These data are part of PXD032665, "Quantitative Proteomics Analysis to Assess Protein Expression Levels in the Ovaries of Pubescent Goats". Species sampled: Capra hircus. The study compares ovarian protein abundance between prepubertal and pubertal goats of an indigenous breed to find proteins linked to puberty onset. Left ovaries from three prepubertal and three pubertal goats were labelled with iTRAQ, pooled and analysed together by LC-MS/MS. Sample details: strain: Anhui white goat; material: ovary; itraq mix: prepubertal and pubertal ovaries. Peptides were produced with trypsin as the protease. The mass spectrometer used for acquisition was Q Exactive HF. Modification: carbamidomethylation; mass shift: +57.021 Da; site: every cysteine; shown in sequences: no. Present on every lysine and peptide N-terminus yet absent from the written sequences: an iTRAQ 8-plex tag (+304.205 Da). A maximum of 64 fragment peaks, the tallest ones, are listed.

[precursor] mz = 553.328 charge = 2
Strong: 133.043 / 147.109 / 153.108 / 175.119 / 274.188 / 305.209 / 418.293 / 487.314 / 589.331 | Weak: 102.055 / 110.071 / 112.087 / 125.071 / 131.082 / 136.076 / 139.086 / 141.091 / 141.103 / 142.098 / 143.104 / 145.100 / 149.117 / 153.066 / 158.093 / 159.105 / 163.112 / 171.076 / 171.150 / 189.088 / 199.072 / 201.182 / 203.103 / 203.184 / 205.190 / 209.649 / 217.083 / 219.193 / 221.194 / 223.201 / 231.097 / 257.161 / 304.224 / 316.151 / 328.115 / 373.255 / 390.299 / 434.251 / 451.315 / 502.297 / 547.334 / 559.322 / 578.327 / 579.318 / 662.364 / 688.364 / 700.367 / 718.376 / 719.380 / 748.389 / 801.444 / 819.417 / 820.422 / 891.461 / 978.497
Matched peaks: [(102.055, "imm E"), (112.087, "imm R-NH3"), (158.093, "y1-NH3"), (175.119, "y1"), (257.161, "y2-NH3"), (274.188, "y2"), (390.299, "a1"), (418.293, "b1"), (547.334, "b2"), (559.322, "y5"), (688.364, "y6")]
Match: LEVGEVR [0.75]; else LEEVGVR [0.05]